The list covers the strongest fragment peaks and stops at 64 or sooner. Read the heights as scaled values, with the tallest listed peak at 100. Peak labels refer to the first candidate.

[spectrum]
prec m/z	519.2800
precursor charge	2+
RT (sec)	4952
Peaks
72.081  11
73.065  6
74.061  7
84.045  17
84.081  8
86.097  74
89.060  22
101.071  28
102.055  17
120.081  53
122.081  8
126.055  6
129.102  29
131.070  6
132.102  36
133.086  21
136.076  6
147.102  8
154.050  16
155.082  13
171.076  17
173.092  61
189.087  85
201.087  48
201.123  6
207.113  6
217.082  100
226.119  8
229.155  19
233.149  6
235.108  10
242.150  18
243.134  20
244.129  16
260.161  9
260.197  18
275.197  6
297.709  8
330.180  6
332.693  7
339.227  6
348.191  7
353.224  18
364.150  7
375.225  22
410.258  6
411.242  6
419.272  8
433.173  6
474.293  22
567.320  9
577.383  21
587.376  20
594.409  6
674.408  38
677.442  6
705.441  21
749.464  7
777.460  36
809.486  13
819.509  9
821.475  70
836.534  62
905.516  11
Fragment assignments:
132.102 → y1 +L
260.197 → y2 +K
375.225 → y3 +D
474.293 → y4 +V
587.376 → y5 +L
674.408 → y6 +S
821.475 → y7 +F
411.242 → y7^2+
217.082 → b2 +SE
364.150 → b3 +F
433.173 → b4-18
189.087 → a2
201.123 → internal-SL
207.113 → internal-FS-28
235.108 → internal-FS
244.129 → internal-DK
330.180 → internal-FSL-18
348.191 → internal-FSL
72.081 → imm V
84.045 → imm E-18
84.081 → imm K-17
86.097 → imm L/I
102.055 → imm E
120.081 → imm F
Proposed peptide: SEFSLVDKL
Estimated confidence: 99%
Also possible: none
Calculated monoisotopic mass: 1036.5441 Da | Matched intensity: 51% | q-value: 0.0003

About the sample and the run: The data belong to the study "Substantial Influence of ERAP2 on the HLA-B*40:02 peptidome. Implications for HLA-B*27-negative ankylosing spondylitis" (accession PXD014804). Origin (species): Homo sapiens. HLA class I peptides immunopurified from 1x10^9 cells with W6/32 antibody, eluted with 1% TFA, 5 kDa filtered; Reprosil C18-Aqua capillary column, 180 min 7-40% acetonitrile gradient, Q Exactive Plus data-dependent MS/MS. Sample details: strain: HMy2.C1R transfected with HLA-B*40:02; material: B lymphoblastoid cells; extract: HLA class I-bound peptides (W6/32 immunoaffinity, acid elution). Was there a digestion step? No, the peptides were measured without protease treatment. Which fragmentation method? HCD.